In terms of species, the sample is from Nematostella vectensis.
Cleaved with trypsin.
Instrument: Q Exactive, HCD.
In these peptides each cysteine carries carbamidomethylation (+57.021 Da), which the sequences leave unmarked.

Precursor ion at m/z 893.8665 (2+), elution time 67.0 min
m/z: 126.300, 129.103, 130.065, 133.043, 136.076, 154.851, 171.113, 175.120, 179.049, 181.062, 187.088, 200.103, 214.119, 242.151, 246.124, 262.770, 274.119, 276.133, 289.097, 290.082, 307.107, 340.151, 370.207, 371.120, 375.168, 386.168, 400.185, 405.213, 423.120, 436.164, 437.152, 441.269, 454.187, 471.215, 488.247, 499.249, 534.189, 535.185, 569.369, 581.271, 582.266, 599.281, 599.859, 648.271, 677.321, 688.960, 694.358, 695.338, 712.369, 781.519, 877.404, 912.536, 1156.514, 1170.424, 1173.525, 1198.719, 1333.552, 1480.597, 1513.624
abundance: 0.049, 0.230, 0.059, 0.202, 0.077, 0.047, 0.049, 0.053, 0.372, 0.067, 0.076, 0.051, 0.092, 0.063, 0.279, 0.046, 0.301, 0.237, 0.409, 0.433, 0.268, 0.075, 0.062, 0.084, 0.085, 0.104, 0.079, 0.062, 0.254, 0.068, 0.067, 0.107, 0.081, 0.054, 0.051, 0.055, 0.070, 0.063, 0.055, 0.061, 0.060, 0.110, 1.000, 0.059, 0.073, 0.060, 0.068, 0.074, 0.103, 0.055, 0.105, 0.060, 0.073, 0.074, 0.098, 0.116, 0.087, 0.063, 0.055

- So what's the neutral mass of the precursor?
  1785.718 Da [(m/z − 1.00728) × 2].

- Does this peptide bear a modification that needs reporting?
  No, none to report.

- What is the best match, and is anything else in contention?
  1) SWTNKPNEDTCFQC (0.99)

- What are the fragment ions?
  133.043  imm C(cam)
179.049  y1
246.124  a2
274.119  b2
289.097  y2-18
290.082  y2-17
307.107  y2
375.168  b3
436.164  y3-18
437.152  y3-17
1170.424  y9
1173.525  b10
1333.552  b11
1513.624  y12

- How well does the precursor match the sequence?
  theoretical_mz=893.8616; error=+5.5 ppm.

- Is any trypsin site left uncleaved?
  There are none.